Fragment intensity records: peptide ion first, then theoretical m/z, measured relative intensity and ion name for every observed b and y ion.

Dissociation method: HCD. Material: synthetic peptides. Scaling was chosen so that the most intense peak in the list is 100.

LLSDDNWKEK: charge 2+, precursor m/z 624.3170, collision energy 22
147.113	6	y1
227.175	47	b2
276.155	7	y2
314.207	5	b3
404.250	4	y3
410.203	1	y6 2+
429.234	4	b4
467.717	1	y7 2+
511.233	67	y8 2+
544.261	5	b5
567.775	38	y9 2+
590.330	2	y4
658.304	1	b6
704.373	9	y5
819.400	7	y6
844.384	2	b7
934.427	10	y7
972.479	3	b8
1021.458	100	y8
1101.521	4	b9
1134.543	5	y9

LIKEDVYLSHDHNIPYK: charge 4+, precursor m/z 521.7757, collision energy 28
147.113	13	y1
227.175	12	b2
300.174	10	b5 2+
310.176	10	y2
349.708	4	b6 2+
370.849	4	y9 3+
386.211	2	y6 2+
407.229	73	y3
408.544	6	y10 3+
431.239	2	b7 2+
443.725	4	y7 2+
462.898	20	y11 3+
484.249	2	b12 3+
484.313	1	b4
495.921	3	y12 3+
512.254	26	y8 2+
520.313	7	y4
522.263	75	b13 3+
555.770	83	y9 2+
559.958	5	b14 3+
599.340	36	b5
612.312	100	y10 2+
619.976	78	y15 3+
634.356	7	y5
657.340	2	b11 2+
657.671	41	y16 3+
693.844	71	y11 2+
698.408	46	b6
725.870	8	b12 2+
743.378	9	y12 2+
771.415	13	y6
782.891	18	b13 2+
800.891	8	y13 2+
839.433	5	b14 2+
861.472	18	b7
865.413	23	y14 2+
886.442	14	y7
929.460	4	y15 2+
1023.501	3	y8
1110.533	4	y9

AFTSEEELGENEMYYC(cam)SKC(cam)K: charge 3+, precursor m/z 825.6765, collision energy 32
147.113	14	y1
219.113	100	b2
307.143	35	y2
320.160	31	b3
423.186	4	y6 2+
435.238	12	y3
504.717	5	y7 2+
522.270	41	y4
570.238	11	y8 2+
682.301	62	y5
691.781	18	y10 2+
756.302	5	y11 2+
784.813	77	y12 2+
841.355	53	y13 2+
845.364	80	y6
905.876	21	y14 2+
970.397	35	y15 2+
1008.428	61	y7
1034.918	21	y16 2+
1078.434	32	y17 2+
1128.958	36	y18 2+
1139.468	36	y8
1268.511	17	y9
1382.554	22	y10
1568.618	23	y12

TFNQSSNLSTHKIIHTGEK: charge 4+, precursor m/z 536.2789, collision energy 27
147.113	18	y1
249.123	35	b2
434.225	15	y4
493.276	9	y13 3+
522.286	18	y14 3+
551.297	15	y15 3+
582.330	12	y10 2+
593.983	17	y16 3+
625.846	48	y11 2+
631.997	48	y17 3+
682.388	24	y12 2+
739.410	32	y13 2+
779.332	12	b7
782.926	33	y14 2+
797.452	8	y7
826.442	100	y15 2+

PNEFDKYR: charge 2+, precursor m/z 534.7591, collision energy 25
175.119	18	y1
212.103	73	b2
338.182	15	y2
341.146	51	b3
429.211	5	y6 2+
466.277	60	y3
486.233	94	y7 2+
488.214	13	b4
581.304	33	y4
603.241	40	b5
728.373	70	y5
731.336	6	b6
857.415	100	y6
894.399	7	b7
971.458	74	y7

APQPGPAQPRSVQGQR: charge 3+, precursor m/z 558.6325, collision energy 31
169.097	4	b2
175.119	1	y1
297.156	3	b3
360.199	1	y3
394.208	1	b4
451.230	1	b5
464.260	4	y8 2+
488.258	1	y4
528.289	2	y9 2+
563.807	1	y10 2+
612.334	3	y11 2+
640.845	8	y12 2+
674.358	1	y6
689.371	100	y13 2+
753.400	10	y14 2+
801.927	1	y15 2+

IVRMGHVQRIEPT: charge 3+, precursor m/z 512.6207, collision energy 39
120.066	100	y1
217.118	60	y2
347.694	25	b6 2+
369.261	11	b3
461.258	14	b8 2+
539.309	23	b9 2+
557.323	23	b5
660.372	26	b11 2+
694.382	19	b6
711.885	15	y12 2+
743.405	19	y6
842.473	20	y7

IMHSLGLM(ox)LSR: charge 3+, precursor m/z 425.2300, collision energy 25
175.119	9	y1
188.121	3	y3 2+
245.132	1	b2
261.639	17	y4 2+
262.151	34	y2
318.181	8	y5 2+
320.168	2	b6 2+
346.692	2	y6 2+
375.235	100	y3
376.710	4	b7 2+
382.191	8	b3
403.234	1	y7 2+
450.228	5	b8 2+
469.223	7	b4
506.770	2	b9 2+
515.279	9	y9 2+
522.270	65	y4
580.799	9	y10 2+
582.307	4	b5
635.354	3	y5
639.328	61	b6
692.376	7	y6
752.412	36	b7
805.460	2	y7
892.492	5	y8
899.448	6	b8

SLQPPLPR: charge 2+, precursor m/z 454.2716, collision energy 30
175.119	1	y1
201.123	15	b2
241.658	6	y4 2+
272.172	9	y2
290.184	18	y5 2+
329.182	4	b3
385.256	2	y3
426.235	1	b4
482.309	21	y4
579.361	100	y5
707.420	12	y6